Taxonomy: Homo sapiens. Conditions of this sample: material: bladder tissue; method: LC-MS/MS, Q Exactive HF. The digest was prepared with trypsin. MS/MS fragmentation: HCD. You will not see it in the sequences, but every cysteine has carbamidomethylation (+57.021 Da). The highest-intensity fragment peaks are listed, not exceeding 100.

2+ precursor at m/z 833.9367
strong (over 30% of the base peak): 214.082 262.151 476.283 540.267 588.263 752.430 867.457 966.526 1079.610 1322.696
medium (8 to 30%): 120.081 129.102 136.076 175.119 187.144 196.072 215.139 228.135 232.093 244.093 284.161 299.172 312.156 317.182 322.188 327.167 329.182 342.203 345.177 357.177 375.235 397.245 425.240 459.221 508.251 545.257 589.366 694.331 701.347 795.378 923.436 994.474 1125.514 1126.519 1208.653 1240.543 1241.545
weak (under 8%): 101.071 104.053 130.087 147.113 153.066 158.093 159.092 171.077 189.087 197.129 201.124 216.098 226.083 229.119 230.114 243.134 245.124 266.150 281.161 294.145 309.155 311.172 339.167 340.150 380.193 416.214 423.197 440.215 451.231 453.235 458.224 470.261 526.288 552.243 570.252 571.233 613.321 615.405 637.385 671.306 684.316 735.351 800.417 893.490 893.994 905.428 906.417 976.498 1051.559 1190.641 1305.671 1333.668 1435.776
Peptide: (carb)-STLNELVDYITISR (0.99)
Formula: C72H119N19O26
Share of listed intensity explained: 67%
Bond coverage: 12 of 13
Protein: Serine/threonine-protein phosphatase 2A 56 kDa regulatory subunit epsilon isoform (PPP2R5E, Q16537)
Protein's organism: Homo sapiens
Residues the ladder does not order: S1-T2
Assignments:
175.119 → y1
262.151 → y2
375.235 → y3
476.283 → y4
589.366 → y5
752.430 → y6
867.457 → y7
966.526 → y8
1079.610 → y9
1208.653 → y10
1322.696 → y11
1435.776 → y12
232.093 → b2
345.177 → b3
459.221 → b4
588.263 → b5
701.347 → b6
800.417 → b7
158.093 → y1-NH3
245.124 → y2-NH3
1190.641 → y10-H2O
1305.671 → y11-NH3
214.082 → b2-H2O
327.167 → b3-H2O
570.252 → b5-H2O
571.233 → b5-NH3
684.316 → b6-NH3
317.182 → a3
187.144 → internal TL-CO
197.129 → internal TL-H2O
201.124 → internal IS
215.139 → internal TL
216.098 → internal NE-CO
226.083 → internal NE-H2O
228.135 → internal LN
243.134 → internal EL
244.093 → internal NE
311.172 → internal TLN-H2O
329.182 → internal TLN
339.167 → internal LNE-H2O
342.203 → internal ELV
357.177 → internal LNE
458.224 → internal TLNE
470.261 → internal LNEL
136.076 → Y immonium